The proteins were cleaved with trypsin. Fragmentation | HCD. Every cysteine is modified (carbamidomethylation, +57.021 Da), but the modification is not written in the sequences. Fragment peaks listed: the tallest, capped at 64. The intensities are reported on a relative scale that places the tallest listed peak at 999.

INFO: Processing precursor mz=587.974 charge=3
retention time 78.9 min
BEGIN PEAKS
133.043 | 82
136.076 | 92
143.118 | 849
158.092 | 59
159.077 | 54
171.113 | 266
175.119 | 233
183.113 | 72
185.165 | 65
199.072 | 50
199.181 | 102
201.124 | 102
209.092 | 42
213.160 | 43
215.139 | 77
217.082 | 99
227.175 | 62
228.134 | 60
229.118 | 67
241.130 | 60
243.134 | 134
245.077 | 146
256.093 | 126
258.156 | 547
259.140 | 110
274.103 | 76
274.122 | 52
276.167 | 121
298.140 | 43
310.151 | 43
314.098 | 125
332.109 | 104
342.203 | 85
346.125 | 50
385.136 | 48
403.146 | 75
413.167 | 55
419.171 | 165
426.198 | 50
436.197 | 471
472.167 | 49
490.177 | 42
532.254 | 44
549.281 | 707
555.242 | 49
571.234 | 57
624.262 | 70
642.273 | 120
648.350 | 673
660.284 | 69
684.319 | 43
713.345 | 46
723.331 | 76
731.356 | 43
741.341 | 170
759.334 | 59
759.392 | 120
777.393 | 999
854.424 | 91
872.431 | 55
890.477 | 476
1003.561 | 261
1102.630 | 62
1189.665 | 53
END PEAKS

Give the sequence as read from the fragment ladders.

Precursor m/z 587.974, charge 3+, neutral mass 1760.900 Da.

y ions in order from the C-terminus, measured from water plus a proton (19.018):
y1 175.119: +156.101 = R
y2 276.167: +101.048 = T
y3 436.197: +160.030 = C(+57.02)
y4 549.281: +113.084 = L/I
y5 648.350: +99.069 = V
y6 777.393: +129.043 = E
y7 890.477: +113.084 = L/I
y8 1003.561: +113.084 = L/I
y9 1102.630: +99.069 = V
y10 1189.665: +87.035 = S
Step from the final y ion to the whole peptide (MH+): 572.24 = residues left unassigned

The b-ion series, read from the N-terminus, with a start of 1.007 (one proton):
b2 171.113: +170.106 = a gap that could be A + V, or G + L/I
b3 228.134: +57.021 = G
b 660.284: +432.150 = residues left unassigned
b 872.431: +212.147 = a gap that could be L/I + V

From b 228.134, y 1189.665 and the neutral mass: 345.12 = residues left unassigned

Combined: {170.106}G{345.12}SVLLEVLCTR. These steps give only the mass of each gap. Leu and Ile weigh the same, so both are written L.

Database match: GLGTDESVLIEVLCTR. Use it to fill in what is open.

Gap 170.106 -> GL (170.106)
Gap 345.12 -> TDE (345.117)
Total: 1760.898 Da calculated, 1760.900 Da from the precursor.

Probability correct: 99%
Peak annotations: 133.043 C(cam) immonium, 143.118 a2, 158.092 y1-NH3, 159.077 internal GT, 171.113 b2, 175.119 y1, 185.165 internal VL-CO, 199.072 internal TD-H2O, 199.181 internal LI-CO, 201.124 internal EV-CO, 213.160 internal VL, 215.139 internal IE-CO, 217.082 internal TD, 227.175 internal LI, 228.134 b3, 229.118 internal EV, 243.134 internal IE, 245.077 internal DE, 256.093 internal GTD-H2O, 258.156 y2-H2O, 259.140 y2-NH3, 274.103 internal GTD, 274.122 internal LC, 276.167 y2, 314.098 internal DES-H2O, 332.109 internal DES, 342.203 internal IEV, 346.125 internal TDE, 403.146 internal GTDE, 419.171 y3-NH3, 426.198 b5-H2O, 436.197 y3, 532.254 y4-NH3, 549.281 y4, 555.242 b6-H2O, 642.273 b7-H2O, 648.350 y5, 660.284 b7, 741.341 b8-H2O, 777.393 y6, 854.424 b9-H2O, 872.431 b9, 890.477 y7, 1003.561 y8, 1102.630 y9, 1189.665 y10